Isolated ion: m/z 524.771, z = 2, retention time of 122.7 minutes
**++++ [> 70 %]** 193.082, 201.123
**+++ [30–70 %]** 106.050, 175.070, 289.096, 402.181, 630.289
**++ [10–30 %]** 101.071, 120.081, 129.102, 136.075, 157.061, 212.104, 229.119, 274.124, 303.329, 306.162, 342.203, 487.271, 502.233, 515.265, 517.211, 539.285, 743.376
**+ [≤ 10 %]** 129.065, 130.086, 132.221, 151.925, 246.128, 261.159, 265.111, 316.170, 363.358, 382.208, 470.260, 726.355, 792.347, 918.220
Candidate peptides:
1. DIIC[Carbamidomethyl]QIISS	99%
Modified residues: carbamidomethylation on C4
Formula: C44H77N11O16S
Calculated mass: 1047.5270 Da
Neutral mass: 1047.527 Da
Cleavage: one end was not made by the enzyme
Order taken from the database: D1-I2
Annotated peaks: 106.050: y1; 193.082: y2; 306.162: y3; 229.119: b2; 342.203: b3; 502.233: b4; 630.289: b5; 743.376: b6; 175.070: y2-H2O; 726.355: b6-NH3; 201.123: a2; 246.128: internal IC[Carbamidomethyl]-CO; 274.124: internal IC[Carbamidomethyl]; 289.096: internal C[Carbamidomethyl]Q; 402.181: internal IC[Carbamidomethyl]Q; 515.265: internal IIC[Carbamidomethyl]Q; 101.071: imm Q

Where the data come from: Protein cleavage by trypsin. These are HCD spectra.